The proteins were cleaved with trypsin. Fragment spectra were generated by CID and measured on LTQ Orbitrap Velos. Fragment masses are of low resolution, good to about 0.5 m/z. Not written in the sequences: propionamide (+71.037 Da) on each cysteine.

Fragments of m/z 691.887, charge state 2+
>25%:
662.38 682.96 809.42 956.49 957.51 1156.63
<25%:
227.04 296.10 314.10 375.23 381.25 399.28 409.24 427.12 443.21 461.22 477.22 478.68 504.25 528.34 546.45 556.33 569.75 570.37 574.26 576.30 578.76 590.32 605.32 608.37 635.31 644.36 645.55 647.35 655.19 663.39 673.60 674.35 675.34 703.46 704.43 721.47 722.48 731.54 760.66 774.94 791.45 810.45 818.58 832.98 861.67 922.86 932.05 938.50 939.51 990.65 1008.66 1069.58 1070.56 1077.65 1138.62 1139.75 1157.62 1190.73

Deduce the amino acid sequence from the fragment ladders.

The precursor appears at m/z 691.887 with charge 2+; its neutral mass is 1381.759 Da.

y fragments, read from the C-terminus, starting with one water and one proton (19.018):
y? 375.23: +356.21 = residues left unassigned
y? 504.25: +129.02 = E
y? 605.32: +101.07 = T
y? 662.38: +57.06 = G
y? 809.42: +147.04 = F
y? 956.49: +147.07 = F
y? 1069.58: +113.09 = L/I
y? 1156.63: +87.05 = S
What remains between the final y ion and the whole peptide (MH+)? 226.14 = a gap (could be E + P, or L/I + L/I, in either order)

Starting from a proton (1.007), the b series reads from the N-terminus:
b2 227.04: +226.03 = a gap (could be E + P, or L/I + L/I, in either order)
b3 314.10: +87.06 = S
b5 574.26: +260.16 = a gap (could be E + M, or F + L/I, or L/I + M(+15.99), or P + Y, in either order)
b6 721.47: +147.21 = F
b? 1008.66: +287.19 = a gap (could be C(+71.04) + L/I, or M + R, or T + W, in either order)
Last b -> MH+ - H2O (whole peptide): 356.10 = residues left unassigned

Together the steps give [gap 226.03]SLFFGTE[gap 356.21], with each open stretch written as its mass. L = Leu or Ile.

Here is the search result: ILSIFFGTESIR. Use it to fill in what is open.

226.03 = IL (calculated 226.168)
356.21 = SIR (calculated 356.217)
Total: 1381.761 Da calculated, 1381.759 Da from the precursor.

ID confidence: firm, 99%
Fragment matches:
227.04 → b2+
296.10 → b3-H2O+
314.10 → b3+
375.23 → y3+
399.28 → a4+
409.24 → b4-H2O+
504.25 → y4+
546.45 → a5+
556.33 → b5-H2O+
574.26 → b5+
578.76 → y10++
605.32 → y5+
635.31 → y11++
644.36 → y6-H2O+
662.38 → y6+
663.39 → y6+ 13C
682.96 → p-H2O++
703.46 → b6-H2O+
704.43 → b6-H2O+ 13C
721.47 → b6+
722.48 → b6+ 13C
791.45 → y7-H2O+
809.42 → y7+
810.45 → y7+ 13C
938.50 → y8-H2O+
956.49 → y8+
957.51 → y8+ 13C
990.65 → b9-H2O+
1008.66 → b9+
1069.58 → y9+
1070.56 → y9+ 13C
1077.65 → b10-H2O+
1138.62 → y10-H2O+
1139.75 → y10-H2O+ 13C
1156.63 → y10+
1157.62 → y10+ 13C
1190.73 → b11-H2O+